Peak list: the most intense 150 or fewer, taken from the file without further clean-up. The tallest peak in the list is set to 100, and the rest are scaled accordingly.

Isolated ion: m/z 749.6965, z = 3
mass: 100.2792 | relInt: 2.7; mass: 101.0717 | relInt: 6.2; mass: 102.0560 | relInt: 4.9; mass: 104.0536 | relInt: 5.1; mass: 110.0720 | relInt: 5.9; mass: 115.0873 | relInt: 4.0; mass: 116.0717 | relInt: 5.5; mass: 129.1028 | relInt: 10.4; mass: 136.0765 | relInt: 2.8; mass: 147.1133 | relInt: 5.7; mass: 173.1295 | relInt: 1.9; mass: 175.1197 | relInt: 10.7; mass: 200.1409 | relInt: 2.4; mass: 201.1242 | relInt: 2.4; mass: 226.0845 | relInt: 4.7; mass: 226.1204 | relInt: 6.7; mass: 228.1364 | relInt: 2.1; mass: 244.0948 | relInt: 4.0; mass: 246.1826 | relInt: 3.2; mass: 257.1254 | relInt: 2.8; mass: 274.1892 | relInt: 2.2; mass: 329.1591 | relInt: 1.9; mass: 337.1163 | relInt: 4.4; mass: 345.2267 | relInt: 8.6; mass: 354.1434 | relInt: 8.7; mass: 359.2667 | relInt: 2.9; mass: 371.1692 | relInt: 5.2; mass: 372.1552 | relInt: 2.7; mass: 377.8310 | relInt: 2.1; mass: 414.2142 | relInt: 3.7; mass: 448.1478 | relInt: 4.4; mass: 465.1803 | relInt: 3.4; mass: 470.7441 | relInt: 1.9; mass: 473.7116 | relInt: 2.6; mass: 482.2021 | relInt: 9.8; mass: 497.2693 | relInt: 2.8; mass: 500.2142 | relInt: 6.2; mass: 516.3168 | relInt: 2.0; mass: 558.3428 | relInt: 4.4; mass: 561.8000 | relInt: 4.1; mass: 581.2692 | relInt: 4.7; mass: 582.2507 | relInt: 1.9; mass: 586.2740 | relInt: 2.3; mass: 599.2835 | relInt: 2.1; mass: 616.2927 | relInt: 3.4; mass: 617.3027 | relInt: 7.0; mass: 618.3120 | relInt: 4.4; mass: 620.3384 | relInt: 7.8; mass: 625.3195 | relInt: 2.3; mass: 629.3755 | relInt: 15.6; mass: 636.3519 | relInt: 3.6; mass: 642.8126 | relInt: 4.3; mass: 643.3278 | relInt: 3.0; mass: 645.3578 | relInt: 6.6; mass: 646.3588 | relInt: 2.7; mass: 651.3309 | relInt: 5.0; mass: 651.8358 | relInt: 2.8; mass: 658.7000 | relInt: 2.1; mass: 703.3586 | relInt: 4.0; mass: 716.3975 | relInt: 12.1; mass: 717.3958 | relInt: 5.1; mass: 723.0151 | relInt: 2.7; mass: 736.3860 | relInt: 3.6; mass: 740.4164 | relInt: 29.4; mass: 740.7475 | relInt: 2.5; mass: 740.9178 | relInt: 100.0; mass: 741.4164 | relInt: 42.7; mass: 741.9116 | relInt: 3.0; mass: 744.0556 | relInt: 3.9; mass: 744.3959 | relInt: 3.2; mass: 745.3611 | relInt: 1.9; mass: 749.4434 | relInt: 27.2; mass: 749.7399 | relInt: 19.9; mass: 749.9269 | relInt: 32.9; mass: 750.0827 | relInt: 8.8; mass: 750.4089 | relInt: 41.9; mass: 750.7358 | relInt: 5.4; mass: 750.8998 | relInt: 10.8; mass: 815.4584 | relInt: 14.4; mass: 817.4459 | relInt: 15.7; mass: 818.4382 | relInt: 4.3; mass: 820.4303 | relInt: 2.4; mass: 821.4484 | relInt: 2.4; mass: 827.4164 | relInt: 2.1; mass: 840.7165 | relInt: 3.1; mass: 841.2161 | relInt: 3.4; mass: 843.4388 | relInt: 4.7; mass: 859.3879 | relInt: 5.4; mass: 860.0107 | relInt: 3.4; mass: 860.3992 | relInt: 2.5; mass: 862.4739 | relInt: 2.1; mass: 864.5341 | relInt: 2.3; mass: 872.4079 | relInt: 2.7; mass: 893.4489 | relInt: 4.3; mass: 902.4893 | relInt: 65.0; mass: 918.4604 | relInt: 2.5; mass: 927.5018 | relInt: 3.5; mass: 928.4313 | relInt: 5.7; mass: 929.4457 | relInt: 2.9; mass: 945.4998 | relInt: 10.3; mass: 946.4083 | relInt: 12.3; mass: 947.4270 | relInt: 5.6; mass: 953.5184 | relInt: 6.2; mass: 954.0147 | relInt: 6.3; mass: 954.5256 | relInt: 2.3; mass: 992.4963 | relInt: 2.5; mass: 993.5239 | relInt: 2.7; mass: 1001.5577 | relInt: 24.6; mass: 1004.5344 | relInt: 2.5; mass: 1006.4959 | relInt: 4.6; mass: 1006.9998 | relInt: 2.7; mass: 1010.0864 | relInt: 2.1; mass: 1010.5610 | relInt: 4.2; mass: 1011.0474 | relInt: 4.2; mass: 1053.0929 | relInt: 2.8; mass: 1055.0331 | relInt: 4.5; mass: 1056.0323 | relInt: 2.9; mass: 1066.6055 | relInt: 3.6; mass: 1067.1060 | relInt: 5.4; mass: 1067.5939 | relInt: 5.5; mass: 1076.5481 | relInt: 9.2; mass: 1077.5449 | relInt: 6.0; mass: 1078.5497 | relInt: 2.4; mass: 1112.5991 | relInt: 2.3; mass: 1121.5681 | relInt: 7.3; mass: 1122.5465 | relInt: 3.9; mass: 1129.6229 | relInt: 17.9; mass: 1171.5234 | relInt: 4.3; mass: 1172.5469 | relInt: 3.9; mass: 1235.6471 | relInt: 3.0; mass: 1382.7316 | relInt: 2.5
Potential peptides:
1. IYHMAGADSPQMQTAEELVR, 0.99
Modified residues: none | Molecular formula: C95H151N27O32S2 | Theoretical neutral mass: 2246.0460 Da | Share of listed intensity explained: 17% | Cleavages seen: 12 of 19 | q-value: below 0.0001 | Source protein: Aminodeoxyfutalosine synthase (mqnE, A0A8S0XBF4) | Residues: 321-340 | Neutral mass: 2246.068 Da | Residues whose order the peaks leave open: I1-H3, M4-A5, G6-D8, P10-Q11, E17-L18
Interpreted peaks:
- 175.1197: y1
- 274.1892: y2
- 516.3168: y4
- 645.3578: y5
- 716.3975: y6
- 817.4459: y7
- 945.4998: y8
- 1076.5481: y9
- 651.3309: y11(2+)
- 414.2142: b3
- 616.2927: b5
- 859.3879: b8
- 946.4083: b9
- 473.7116: b9(2+)
- 1171.5234: b11
- 586.2740: b11(2+)
- 927.5018: y8-H2O
- 642.8126: y11-NH3(2+)
- 101.0717: Q immonium
- 102.0560: E immonium
- 104.0536: M immonium
- 110.0720: H immonium
- 136.0765: Y immonium
- 646.3588: y5 isotope
- 651.8358: y11(2+) isotope
- 717.3958: y6 isotope
- 1077.5449: y9 isotope
- 1078.5497: y9 2nd isotope

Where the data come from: Sample source (organism): Acididesulfobacillus acetoxydans. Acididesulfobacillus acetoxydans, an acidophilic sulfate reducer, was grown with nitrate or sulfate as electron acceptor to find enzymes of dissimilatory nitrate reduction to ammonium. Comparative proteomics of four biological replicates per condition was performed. Sample conditions: strain: DSM 29876; material: cells; medium: anoxic basal medium with glycerol and yeast extract; time: mid-exponential phase; treatment: sulfate as electron acceptor (20 mM sulfate). The protease here was trypsin. The instrument in this experiment was Orbitrap Exploris 480; ions were fragmented by HCD.